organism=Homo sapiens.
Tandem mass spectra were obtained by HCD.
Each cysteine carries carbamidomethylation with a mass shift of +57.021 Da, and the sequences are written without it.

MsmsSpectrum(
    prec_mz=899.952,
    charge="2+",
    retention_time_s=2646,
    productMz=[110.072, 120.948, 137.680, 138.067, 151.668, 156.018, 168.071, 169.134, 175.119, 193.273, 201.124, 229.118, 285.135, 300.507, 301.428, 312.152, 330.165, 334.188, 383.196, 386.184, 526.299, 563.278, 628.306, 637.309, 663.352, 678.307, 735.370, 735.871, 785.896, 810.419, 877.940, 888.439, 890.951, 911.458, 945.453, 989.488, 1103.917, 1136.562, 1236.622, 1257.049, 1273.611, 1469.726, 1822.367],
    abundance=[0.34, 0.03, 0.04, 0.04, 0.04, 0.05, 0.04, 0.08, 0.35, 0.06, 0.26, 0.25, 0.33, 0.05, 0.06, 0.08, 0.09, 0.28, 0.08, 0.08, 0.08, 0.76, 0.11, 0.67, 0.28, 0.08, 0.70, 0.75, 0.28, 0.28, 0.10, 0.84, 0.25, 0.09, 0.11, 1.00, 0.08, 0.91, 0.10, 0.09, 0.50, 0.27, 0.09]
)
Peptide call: DLTPVHFTPLDSSVDR
Est. probability: 0.99
Close rivals: n/a
PTMs: none
Elemental formula: C79H123N21O27
Explained intensity: 90%
Protein: Nitric oxide synthase-interacting protein (NOSIP, Q9Y314)
Position in protein: 196-211
Taxon: Homo sapiens
Observed mass: 1797.889 Da
Explained peaks: 110.07 imm(H); 175.12 y1; 201.12 a2; 229.12 b2; 285.14 int HF; 312.15 b3-H2O; 330.17 b3; 334.19 int PVH; 386.18 int HFT; 563.28 y5; 628.31 y11-H2O(2+); 637.31 y11(2+); 663.35 b6; 678.31 y6; 735.37 y13(2+); 735.87 y13(2+)+i; 785.90 y14(2+); 810.42 b7; 888.44 y8; 890.95 precursor-H2O(2+); 911.46 b8; 989.49 y9; 1136.56 y10; 1236.62 b11; 1273.61 y11; 1469.73 y13